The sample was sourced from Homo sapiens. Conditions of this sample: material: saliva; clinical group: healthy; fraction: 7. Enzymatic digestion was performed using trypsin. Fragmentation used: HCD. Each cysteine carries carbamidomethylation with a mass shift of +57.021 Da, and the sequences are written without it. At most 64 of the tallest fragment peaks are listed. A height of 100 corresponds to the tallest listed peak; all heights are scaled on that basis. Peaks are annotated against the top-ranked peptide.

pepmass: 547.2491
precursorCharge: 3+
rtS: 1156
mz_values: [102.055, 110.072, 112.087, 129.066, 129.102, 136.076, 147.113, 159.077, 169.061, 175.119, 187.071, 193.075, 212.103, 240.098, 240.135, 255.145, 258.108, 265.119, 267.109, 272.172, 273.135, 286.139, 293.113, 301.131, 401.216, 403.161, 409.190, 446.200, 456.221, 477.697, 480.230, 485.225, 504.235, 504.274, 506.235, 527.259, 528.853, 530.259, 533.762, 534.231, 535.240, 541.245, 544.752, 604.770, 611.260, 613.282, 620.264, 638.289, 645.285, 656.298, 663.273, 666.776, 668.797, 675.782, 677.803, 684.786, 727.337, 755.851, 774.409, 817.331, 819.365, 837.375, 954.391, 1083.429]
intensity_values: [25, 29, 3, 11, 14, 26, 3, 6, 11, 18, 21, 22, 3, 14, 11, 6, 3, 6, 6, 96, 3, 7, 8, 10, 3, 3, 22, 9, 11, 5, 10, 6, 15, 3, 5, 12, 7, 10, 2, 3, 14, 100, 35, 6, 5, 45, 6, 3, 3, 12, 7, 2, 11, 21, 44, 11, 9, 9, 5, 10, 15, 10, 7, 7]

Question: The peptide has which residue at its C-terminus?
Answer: Arginine [R].

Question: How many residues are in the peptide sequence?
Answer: Its length is 14 residues.

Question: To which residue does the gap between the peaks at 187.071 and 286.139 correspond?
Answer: The gap amounts to 99.068; the matching residue is valine (V) at residue mass 99.068.

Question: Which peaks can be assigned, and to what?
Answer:
175.119 → y1 +R
272.172 → y2 +P
401.216 → y3 +E
530.259 → y4 +E
645.285 → y5 +D
480.230 → y8 2+ +ASR
544.752 → y9 2+ +E
613.282 → y10 2+ +H
677.803 → y11 2+ +E
727.337 → y12 2+ +V
485.225 → y12 3+
755.851 → y13 2+ +G
504.235 → y13 3+
187.071 → b2 +Q(+0.98)G
286.139 → b3 +V
620.264 → b11 2+
684.786 → b12 2+ +E
255.145 → y2-NH3
604.770 → y10-NH3 2+
668.797 → y11-H2O 2+
169.061 → b2-H2O
534.231 → b5-H2O
663.273 → b6-H2O
611.260 → b11-H2O 2+
675.782 → b12-H2O 2+
102.055 → a1
159.077 → a2
541.245 → p-H2O 3+
267.109 → int(EH)
110.072 → immonium H
112.087 → immonium R-NH3

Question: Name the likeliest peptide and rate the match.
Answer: Q(+0.98)GVEHEASRDEEPR [99%]